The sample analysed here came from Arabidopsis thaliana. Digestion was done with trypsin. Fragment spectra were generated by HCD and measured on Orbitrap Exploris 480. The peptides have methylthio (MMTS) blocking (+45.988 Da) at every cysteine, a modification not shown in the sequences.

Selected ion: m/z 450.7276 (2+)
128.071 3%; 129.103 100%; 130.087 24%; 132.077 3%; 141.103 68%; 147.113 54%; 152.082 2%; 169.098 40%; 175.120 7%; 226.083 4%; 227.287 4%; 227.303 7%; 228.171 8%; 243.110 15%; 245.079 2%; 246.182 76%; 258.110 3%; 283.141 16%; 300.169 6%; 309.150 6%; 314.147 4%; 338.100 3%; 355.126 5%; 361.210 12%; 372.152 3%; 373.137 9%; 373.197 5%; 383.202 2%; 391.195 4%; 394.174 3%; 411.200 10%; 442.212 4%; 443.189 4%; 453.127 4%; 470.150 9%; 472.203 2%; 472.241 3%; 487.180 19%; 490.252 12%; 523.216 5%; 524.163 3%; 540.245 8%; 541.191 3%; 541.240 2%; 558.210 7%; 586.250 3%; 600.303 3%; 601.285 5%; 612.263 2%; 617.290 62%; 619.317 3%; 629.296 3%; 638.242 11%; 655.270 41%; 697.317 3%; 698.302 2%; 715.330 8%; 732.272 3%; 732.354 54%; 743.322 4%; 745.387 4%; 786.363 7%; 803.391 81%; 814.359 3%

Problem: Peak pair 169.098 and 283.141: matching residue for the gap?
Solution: A difference of 114.043 is observed; it matches asparagine (N), residue mass 114.043.

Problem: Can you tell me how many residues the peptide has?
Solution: 8 residues in total.

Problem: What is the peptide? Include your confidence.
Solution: PANQEDVK [90%]

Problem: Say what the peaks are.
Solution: {"147.113": "y1", "246.182": "y2", "361.210": "y3", "490.252": "y4", "732.354": "y6", "803.391": "y7", "169.098": "b2", "283.141": "b3", "411.200": "b4", "540.245": "b5", "655.270": "b6", "129.103": "y1-H2O", "130.087": "y1-NH3", "228.171": "y2-H2O", "472.241": "y4-H2O", "600.303": "y5-H2O", "601.285": "y5-NH3", "715.330": "y6-NH3", "786.363": "y7-NH3", "394.174": "b4-NH3", "523.216": "b5-NH3", "638.242": "b6-NH3", "141.103": "a2", "383.202": "a4", "442.212": "parent-NH3^2", "243.110": "int. NQ", "245.079": "int. ED", "258.110": "int. QE", "314.147": "int. ANQ", "355.126": "int. QED-H2O", "372.152": "int. NQE", "373.137": "int. QED", "443.189": "int. ANQE", "472.203": "int. QEDV", "487.180": "int. NQED"}